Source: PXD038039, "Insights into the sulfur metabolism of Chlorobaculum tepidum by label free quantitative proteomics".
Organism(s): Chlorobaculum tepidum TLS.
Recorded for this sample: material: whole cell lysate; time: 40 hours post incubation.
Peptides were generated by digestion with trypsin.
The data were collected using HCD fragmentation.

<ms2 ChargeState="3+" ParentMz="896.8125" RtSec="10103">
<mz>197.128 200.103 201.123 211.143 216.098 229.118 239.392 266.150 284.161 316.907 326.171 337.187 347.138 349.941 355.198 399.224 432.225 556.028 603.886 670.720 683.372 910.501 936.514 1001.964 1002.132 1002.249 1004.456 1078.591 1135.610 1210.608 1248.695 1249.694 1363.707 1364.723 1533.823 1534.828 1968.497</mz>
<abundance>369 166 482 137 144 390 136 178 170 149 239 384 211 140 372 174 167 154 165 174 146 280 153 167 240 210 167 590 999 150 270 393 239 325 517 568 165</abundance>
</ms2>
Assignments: y7 at 910.501; y9 +PA at 1078.591; y10 +G at 1135.610; y11 +I at 1248.695; y12 +D at 1363.707; y14 +GL at 1533.823; b2 +VE at 229.118; b3 +P at 326.171; a2 at 201.123; int(PV) at 197.128; int(SAG) at 216.098; int(PVS-H2O) at 266.150; int(PVS) at 284.161; int(SAGM) at 347.138; int(PVSA) at 355.198; int(IGLD) at 399.224; y11 M+1 at 1249.694; y14 M+1 at 1534.828
Top candidate: VEPVSAISAGMIGLDIGPATIETYRK - 90%
Elemental formula: C119H198N30O38S; Precursor error: -1.8 ppm; Matched intensity: 65%; Bonds covered: 8 of 25; Source protein: Phosphoglycerate kinase (pgk, Q8KAE1); Position in protein: 282-307; Organism: Chlorobaculum tepidum; Precursor neutral mass: 2687.416 Da